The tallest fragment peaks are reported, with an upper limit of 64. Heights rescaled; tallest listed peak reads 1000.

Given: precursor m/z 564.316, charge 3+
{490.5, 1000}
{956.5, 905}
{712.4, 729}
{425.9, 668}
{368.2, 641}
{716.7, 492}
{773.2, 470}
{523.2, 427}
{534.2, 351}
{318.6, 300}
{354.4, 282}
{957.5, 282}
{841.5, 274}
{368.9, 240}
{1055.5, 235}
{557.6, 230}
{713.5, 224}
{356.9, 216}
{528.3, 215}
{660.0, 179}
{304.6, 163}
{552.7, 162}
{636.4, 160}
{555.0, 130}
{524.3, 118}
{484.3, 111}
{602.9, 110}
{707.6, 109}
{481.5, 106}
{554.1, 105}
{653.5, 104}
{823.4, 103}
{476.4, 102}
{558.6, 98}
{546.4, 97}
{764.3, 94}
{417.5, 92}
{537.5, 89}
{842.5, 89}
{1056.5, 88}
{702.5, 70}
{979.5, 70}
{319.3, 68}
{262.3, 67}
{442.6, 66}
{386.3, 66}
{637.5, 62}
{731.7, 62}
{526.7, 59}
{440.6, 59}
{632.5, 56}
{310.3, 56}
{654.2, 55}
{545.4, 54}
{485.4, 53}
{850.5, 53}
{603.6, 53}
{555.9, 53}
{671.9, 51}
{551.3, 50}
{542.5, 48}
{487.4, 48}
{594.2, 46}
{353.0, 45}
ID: none found
Neutral mass: 1689.926 Da

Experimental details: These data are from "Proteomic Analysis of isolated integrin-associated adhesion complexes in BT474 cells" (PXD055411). The sample derives from Homo sapiens. Sample conditions: strain: BT474; material: isolated integrin-associated adhesion complexes. The data come from LTQ FT. Fragment masses are of low resolution, good to about 0.5 m/z.